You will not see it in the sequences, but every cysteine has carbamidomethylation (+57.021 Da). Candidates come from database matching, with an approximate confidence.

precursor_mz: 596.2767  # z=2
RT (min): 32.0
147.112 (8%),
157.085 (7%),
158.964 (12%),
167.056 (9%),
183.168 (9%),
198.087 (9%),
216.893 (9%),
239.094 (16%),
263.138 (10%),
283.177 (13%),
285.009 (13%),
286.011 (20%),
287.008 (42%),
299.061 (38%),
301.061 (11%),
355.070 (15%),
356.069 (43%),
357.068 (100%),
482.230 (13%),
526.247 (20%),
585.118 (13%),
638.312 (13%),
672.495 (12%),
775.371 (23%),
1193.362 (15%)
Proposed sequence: [Acetyl]-M[Oxidation]NIHEYQAK, probability 0.80; alternatively [Acetyl]-M[Oxidation]NLHEYQAK, probability 0.10
Peak identities for the first candidate:
147.112 (8%) (y1),
157.085 (7%) (?),
158.964 (12%) (?),
167.056 (9%) (?),
183.168 (9%) (?),
198.087 (9%) (?),
216.893 (9%) (?),
239.094 (16%) (?),
263.138 (10%) (?),
283.177 (13%) (?),
285.009 (13%) (?),
286.011 (20%) (?),
287.008 (42%) (?),
299.061 (38%) (?),
301.061 (11%) (?),
355.070 (15%) (?),
356.069 (43%) (?),
357.068 (100%) (?),
482.230 (13%) (?),
526.247 (20%) (?),
585.118 (13%) (?),
638.312 (13%) (y5),
672.495 (12%) (?),
775.371 (23%) (y6),
1193.362 (15%) (?)

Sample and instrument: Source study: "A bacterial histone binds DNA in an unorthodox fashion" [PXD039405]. Recorded for this sample: organism: Bdellovibrio bacteriovorus; material: cells; extract: whole cell extract; method: Q Exactive, HCD, 120 min gradient. The protease here was trypsin. Peptides were fragmented with HCD.